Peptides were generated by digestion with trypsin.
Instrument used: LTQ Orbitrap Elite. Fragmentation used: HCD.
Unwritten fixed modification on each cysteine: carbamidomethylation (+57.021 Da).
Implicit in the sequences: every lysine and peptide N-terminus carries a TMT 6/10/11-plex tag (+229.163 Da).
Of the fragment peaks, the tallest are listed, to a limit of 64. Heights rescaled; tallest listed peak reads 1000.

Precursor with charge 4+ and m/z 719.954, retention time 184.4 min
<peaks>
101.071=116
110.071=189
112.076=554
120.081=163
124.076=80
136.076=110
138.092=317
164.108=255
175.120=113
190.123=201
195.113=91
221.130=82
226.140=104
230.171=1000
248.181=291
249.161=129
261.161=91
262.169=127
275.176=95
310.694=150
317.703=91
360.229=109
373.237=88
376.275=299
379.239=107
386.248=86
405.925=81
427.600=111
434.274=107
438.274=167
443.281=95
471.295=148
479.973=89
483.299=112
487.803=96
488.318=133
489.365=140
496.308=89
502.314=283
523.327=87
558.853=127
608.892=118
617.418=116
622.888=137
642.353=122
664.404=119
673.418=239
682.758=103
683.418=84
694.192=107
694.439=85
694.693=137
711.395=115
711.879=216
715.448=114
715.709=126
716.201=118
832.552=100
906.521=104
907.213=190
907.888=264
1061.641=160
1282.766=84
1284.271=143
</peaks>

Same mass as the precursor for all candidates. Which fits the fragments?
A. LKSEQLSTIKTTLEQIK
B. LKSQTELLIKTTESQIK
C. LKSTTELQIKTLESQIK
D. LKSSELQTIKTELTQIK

Answer: D
b and y ions matched in the spectrum: 6 for A, 3 for B, 3 for C and 9 for D.

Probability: 99%
Assigned peaks:
mz,ion
376.275,y1 +K
489.365,y2 +I
617.418,y3 +Q
1061.641,y7
502.314,b5^2
558.853,b6^2 +L
622.888,b7^2 +Q
673.418,b8^2 +T
682.758,b12^3
664.404,b8-H2O^2
715.448,p-H2O^4
715.709,p-NH3^4
101.071,Q immonium
230.171,intact tag